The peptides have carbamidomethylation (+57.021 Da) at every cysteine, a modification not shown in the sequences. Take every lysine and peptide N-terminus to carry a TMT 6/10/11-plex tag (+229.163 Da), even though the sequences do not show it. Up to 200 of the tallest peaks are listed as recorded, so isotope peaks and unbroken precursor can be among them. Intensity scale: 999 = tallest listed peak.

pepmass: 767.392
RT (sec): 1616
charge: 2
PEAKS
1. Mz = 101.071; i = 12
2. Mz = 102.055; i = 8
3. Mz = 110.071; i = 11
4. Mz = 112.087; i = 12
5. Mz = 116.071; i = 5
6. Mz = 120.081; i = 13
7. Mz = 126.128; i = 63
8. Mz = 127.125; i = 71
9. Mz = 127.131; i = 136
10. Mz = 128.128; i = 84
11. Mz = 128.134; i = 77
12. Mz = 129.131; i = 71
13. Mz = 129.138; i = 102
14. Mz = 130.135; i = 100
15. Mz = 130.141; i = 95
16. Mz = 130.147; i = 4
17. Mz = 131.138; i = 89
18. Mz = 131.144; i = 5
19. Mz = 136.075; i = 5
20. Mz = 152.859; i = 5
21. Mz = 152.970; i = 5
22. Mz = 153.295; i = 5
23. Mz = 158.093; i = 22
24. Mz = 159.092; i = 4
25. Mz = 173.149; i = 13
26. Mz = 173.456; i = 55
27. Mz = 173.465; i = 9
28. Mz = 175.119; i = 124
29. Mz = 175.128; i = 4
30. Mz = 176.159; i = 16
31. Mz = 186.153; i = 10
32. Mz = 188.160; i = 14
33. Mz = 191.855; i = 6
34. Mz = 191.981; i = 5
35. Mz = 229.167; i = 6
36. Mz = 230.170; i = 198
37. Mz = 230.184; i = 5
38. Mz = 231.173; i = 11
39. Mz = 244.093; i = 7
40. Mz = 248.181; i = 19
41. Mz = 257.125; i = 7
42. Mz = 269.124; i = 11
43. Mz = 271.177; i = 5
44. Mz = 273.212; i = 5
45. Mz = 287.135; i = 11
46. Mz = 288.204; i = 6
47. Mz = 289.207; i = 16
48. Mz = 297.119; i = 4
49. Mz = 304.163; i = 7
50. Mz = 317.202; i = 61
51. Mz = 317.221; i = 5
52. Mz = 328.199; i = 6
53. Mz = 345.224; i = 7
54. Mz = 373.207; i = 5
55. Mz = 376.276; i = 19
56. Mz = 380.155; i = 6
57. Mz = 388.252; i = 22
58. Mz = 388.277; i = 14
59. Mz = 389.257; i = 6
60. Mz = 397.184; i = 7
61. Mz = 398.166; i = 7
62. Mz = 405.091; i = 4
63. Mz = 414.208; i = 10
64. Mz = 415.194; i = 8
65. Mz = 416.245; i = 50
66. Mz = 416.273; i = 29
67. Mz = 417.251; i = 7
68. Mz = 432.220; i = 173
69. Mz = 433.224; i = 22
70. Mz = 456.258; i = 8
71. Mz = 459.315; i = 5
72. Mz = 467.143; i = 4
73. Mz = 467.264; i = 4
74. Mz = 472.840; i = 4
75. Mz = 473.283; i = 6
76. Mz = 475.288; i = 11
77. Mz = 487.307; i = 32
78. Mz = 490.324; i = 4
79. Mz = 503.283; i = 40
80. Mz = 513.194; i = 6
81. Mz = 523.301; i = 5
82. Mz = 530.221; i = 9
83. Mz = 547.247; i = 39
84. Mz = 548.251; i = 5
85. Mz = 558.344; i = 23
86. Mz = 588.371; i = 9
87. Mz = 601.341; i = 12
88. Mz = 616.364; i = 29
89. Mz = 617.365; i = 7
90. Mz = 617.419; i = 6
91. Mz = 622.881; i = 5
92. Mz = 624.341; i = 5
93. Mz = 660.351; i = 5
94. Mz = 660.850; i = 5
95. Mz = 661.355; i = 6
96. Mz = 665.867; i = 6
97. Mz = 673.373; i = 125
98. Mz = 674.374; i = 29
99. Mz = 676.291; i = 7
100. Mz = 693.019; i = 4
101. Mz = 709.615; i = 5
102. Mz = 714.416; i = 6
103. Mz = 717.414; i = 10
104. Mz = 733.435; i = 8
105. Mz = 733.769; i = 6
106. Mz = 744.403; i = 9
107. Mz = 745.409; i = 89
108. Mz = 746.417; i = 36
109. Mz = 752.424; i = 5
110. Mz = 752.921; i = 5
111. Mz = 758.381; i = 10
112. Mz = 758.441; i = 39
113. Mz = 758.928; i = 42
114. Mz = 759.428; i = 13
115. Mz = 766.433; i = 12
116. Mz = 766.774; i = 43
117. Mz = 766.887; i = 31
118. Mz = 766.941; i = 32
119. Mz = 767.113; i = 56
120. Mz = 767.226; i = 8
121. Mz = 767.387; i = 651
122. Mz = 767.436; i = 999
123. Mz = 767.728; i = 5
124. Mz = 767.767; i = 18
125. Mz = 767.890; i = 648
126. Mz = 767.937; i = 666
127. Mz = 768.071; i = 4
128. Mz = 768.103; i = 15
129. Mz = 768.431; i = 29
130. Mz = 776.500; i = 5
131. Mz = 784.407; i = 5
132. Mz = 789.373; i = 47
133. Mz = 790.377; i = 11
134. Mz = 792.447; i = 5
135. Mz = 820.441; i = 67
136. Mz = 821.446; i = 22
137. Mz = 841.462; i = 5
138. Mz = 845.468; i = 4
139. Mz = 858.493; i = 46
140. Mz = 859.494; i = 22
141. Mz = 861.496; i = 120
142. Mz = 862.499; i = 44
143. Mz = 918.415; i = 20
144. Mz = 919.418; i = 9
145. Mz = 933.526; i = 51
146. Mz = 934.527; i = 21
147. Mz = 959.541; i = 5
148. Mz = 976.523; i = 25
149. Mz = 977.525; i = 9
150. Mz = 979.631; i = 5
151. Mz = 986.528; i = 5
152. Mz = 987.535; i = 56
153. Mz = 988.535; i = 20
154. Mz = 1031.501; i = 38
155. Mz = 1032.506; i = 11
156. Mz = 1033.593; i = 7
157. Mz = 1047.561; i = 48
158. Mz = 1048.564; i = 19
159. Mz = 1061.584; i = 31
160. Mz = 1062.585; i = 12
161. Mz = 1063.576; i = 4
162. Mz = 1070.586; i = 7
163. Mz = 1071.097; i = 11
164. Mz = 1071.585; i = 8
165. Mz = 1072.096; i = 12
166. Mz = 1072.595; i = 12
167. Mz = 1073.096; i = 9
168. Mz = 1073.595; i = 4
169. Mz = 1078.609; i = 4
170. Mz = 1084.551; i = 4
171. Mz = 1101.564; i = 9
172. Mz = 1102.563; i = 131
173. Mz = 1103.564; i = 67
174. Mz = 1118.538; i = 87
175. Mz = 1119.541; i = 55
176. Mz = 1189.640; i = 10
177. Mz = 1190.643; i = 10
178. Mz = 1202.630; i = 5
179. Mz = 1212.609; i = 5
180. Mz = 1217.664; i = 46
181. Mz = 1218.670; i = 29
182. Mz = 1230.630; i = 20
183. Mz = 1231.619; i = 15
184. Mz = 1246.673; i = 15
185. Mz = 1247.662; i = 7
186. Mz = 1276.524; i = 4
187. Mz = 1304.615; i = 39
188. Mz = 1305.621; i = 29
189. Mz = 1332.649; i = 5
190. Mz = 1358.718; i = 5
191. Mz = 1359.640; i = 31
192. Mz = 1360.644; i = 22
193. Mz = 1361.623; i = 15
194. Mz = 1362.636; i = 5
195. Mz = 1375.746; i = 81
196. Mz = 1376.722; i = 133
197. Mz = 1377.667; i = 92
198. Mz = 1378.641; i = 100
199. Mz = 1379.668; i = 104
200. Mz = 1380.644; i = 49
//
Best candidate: WSLELEDQER (0.99)
Modifications: only the fixed ones
Formula: C64[13C]4H105N16[15N]O23
Theoretical neutral mass: 1532.7674 Da
Cleavages seen: 9 of 9
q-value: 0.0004
Protein: Nuclear pore glycoprotein p62 (NUP62, P37198)
Organism: Homo sapiens
Neutral mass: 1532.769 Da
Order not fixed by the main ion series: none
Marked peaks:
101.071,Imm-Q
102.055,Imm-E
112.087,Imm-R-NH3
126.128,tag reporter
127.125,tag reporter
127.131,tag reporter
128.128,tag reporter
128.134,tag reporter
129.131,tag reporter
129.138,tag reporter
130.135,tag reporter
130.141,tag reporter
130.147,tag reporter
131.138,tag reporter
131.144,tag reporter
158.093,y1-NH3
159.092,Imm-W
175.119,y1
230.170,intact tag
231.173,intact tag isotope
287.135,y2-NH3
304.163,y2
388.252,a1
389.257,a1 isotope
414.208,y3-H2O
415.194,y3-NH3
416.245,b1
417.251,b1 isotope
432.220,y3
433.224,y3 isotope
475.288,a2
503.283,b2
530.221,y4-NH3
547.247,y4
548.251,y4 isotope
588.371,a3
616.364,b3
617.365,b3 isotope
676.291,y5
717.414,a4
745.409,b4
746.417,b4 isotope
758.381,parent-H2O(2+)
767.387,parent(2+)
789.373,y6
790.377,y6 isotope
858.493,b5
859.494,b5 isotope
918.415,y7
919.418,y7 isotope
959.541,a6
987.535,b6
988.535,b6 isotope
1031.501,y8
1032.506,y8 isotope
1084.551,b7-H2O
1102.563,b7
1103.564,b7 isotope
1118.538,y9
1119.541,y9 isotope
1202.630,a8
1212.609,b8-H2O
1230.630,b8
Looks chimeric with: SVAADFIQQGIR, 2+, precursor 767.43. Ions: y2 288.204, y3 345.224, b2 416.273, y4 473.283, b3 487.307, b4 558.344, y5 601.341, b5 673.373, b6 820.441, y7 861.496, b7 933.526, y8 976.523, y9 1047.561, b8 1061.584, b9 1189.640, y11 1217.664

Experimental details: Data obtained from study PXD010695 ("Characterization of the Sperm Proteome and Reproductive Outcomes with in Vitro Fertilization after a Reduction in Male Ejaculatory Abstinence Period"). The specimen is from Homo sapiens. Proteolysis: trypsin. Run on Orbitrap Fusion, fragmented with HCD.